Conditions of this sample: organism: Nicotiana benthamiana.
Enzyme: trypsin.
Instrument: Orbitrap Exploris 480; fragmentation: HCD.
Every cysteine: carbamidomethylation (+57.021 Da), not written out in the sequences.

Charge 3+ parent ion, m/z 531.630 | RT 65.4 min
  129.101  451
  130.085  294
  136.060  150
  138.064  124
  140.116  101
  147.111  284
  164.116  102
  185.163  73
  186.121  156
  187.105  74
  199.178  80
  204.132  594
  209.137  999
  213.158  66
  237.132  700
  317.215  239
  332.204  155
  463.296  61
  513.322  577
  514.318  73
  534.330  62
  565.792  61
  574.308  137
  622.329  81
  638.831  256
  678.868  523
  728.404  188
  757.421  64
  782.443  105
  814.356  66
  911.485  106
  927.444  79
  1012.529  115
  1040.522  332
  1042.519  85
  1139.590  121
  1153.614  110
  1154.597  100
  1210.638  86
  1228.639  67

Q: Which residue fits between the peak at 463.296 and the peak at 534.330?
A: Gap 71.034: alanine (A), residue mass 71.037.

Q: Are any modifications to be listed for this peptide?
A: No modification to report.

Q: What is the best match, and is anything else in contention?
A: HVLLAVRNDEELGK (confident, 99%)

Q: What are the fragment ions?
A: 129.101 y_1-H2O | 130.085 y_1-NH3 | 147.111 y_1 | 185.163 int VL-CO | 186.121 y_2-H2O | 187.105 y_2-NH3 | 204.132 y_2 | 209.137 a_2 | 213.158 int VL | 237.132 b_2 | 317.215 y_3 | 332.204 b_3-H2O | 463.296 b_4 | 534.330 b_5 | 565.792 y_10²⁺ | 574.308 b_10²⁺ | 622.329 y_11²⁺ | 638.831 b_11²⁺ | 678.868 y_12²⁺ | 728.404 y_13²⁺

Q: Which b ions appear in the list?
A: b2, b4, b5, b10 and b11.

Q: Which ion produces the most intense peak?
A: m/z 209.137 is labelled a_2, which refers to the first 2 residues (HV), charge 1+, minus CO.

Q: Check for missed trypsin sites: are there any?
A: Yes: after R7 (1 in all).

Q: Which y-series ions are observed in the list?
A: y1, y2, y3, y10, y11, y12 and y13.